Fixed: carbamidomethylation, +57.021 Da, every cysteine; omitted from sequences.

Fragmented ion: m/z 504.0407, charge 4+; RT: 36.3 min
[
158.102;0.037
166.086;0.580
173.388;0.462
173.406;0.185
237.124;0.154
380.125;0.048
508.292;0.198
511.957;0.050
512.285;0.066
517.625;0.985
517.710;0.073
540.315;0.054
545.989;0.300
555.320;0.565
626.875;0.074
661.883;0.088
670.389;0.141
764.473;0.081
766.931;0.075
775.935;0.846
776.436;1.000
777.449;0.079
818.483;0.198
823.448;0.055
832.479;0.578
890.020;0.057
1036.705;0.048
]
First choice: LRPAVGGIIHTHSPNLLAF (high)
Modifications: none
Calculated monoisotopic mass: 2012.1320 Da
Explained intensity: 73%
Bonds covered: 7 of 18
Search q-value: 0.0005
Protein's organism: Ferrimicrobium acidiphilum
Measured neutral mass: 2012.134 Da
Cleavage: one end was not made by the enzyme
Stretches of unproven order: L1-I8, I9-H12, P14-N15
Assignments: 166.086 [y1+], 237.124 [y2+], 517.625 [b15+++], 555.320 [b16+++], 626.875 [b12++], 661.883 [b13-NH3++], 670.389 [b13++], 764.473 [b8+], 766.931 [b15-H2O++], 775.935 [b15++], 776.436 [b15++ 13C], 832.479 [b16++]

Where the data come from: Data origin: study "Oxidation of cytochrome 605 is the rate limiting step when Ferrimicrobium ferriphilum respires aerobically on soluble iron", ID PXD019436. The sample is from Ferrimicrobium acidiphilum DSM 19497. Experimental condition: run type: fraction series; strain: DSM 19497; material: cells; fraction: basic reverse phase fraction 04. The peptides come from proteins digested with trypsin. Mass spectrometer: Orbitrap Fusion. Fragmentation method: HCD.